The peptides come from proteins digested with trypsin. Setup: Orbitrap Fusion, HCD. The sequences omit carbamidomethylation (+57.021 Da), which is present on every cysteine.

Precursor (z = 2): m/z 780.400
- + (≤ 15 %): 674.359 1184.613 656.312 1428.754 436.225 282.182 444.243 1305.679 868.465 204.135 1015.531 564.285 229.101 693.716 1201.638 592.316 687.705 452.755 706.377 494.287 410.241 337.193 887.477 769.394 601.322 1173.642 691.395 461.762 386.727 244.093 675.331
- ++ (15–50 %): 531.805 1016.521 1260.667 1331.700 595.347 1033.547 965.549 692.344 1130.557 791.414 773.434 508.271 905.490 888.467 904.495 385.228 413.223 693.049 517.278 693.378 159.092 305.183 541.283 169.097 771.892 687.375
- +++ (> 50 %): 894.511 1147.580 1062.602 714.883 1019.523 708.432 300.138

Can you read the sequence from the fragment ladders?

The precursor at m/z 780.400 with charge 2+ has a neutral mass of 1558.785 Da.

y ladder (C-terminus first), start = water + proton (19.018):
y2 204.135: +185.117 = a gap consistent with G + K
y3 305.183: +101.048 = T
y4 436.225: +131.042 = M
y5 564.285: +128.060 = Q
y6 692.344: +128.059 = Q
y7 791.414: +99.070 = V
y8 904.495: +113.081 = L/I
y9 1019.523: +115.028 = D
y10 1147.580: +128.057 = Q
y11 1260.667: +113.087 = L/I
y12 1331.700: +71.033 = A
y13 1428.754: +97.054 = P
MH+ minus the last y ion: 131.04 = M

b-ion series, N-terminus onward, starting at 1.007 (a proton):
b2 229.101: +228.094 = a gap consistent with D + L/I, or E + V, or M + P, or N + N
b3 300.138: +71.037 = A
b4 413.223: +113.085 = L/I
b5 541.283: +128.060 = Q
b6 656.312: +115.029 = D
b7 769.394: +113.082 = L/I
b8 868.465: +99.071 = V

Together the steps give MPALQDLVQQMT<185.117>, with each open stretch written as its mass. L is written for L/I.

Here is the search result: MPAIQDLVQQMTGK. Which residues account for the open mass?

The gap of 185.117 is GK, calculated 185.116.
The whole peptide comes to 1558.785 Da, against 1558.785 measured.

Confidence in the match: 99%
Interpreted peaks: y10 = 1147.580, y13(2+) = 714.883, y9 = 1019.523, b3 = 300.138, y11 = 1260.667, y12 = 1331.700, y6 = 692.344, y10-NH3 = 1130.557, y7 = 791.414, y8 = 904.495, a4 = 385.228, b4 = 413.223, y3 = 305.183, b5 = 541.283, int(PA) = 169.097, precursor-NH3(2+) = 771.892, b6 = 656.312, y13 = 1428.754, y4 = 436.225, int(PAI) = 282.182, y8-NH3(2+) = 444.243, b8 = 868.465, y2 = 204.135, y5 = 564.285, b2 = 229.101, y8(2+) = 452.755, y13-NH3(2+) = 706.377, int(PAIQ) = 410.241, y8-NH3 = 887.477, b7 = 769.394, int(QD) = 244.093